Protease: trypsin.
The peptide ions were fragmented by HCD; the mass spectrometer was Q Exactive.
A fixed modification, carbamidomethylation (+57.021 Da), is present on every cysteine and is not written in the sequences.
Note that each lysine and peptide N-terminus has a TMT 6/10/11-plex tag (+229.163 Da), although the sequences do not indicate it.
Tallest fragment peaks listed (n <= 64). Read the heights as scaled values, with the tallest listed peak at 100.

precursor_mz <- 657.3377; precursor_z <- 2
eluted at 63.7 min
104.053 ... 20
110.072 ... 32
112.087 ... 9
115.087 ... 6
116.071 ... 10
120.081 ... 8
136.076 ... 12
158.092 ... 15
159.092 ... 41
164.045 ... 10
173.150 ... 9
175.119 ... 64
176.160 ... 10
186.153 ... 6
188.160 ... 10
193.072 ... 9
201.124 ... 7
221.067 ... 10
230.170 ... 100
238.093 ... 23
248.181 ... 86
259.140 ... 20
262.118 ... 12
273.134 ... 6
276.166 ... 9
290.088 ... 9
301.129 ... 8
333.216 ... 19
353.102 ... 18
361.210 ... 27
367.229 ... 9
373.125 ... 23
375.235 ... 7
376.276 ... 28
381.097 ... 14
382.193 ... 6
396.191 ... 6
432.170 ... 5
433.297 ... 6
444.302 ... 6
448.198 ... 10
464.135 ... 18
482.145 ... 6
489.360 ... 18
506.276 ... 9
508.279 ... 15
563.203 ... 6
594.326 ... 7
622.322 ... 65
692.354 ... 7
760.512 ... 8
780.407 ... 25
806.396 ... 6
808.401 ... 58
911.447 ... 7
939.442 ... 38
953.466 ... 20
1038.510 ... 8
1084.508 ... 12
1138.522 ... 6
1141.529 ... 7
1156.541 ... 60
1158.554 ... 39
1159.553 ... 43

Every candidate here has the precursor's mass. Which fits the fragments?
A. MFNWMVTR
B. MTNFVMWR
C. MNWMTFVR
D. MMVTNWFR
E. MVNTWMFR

Best fit: A

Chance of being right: 0.99
Assigned peaks:
- 104.053: immonium M
- 112.087: immonium R-17
- 120.081: immonium F
- 158.092: y1-17
- 159.092: immonium W
- 175.119: y1
- 230.170: intact tag
- 259.140: y2-17
- 276.166: y2
- 333.216: a1
- 361.210: b1
- 375.235: y3
- 432.170: int NWM
- 448.198: int FNW
- 506.276: y4
- 508.279: b2
- 594.326: a3
- 622.322: b3
- 692.354: y5
- 780.407: a4
- 806.396: y6
- 808.401: b4
- 911.447: a5
- 939.442: b5
- 953.466: y7
- 1038.510: b6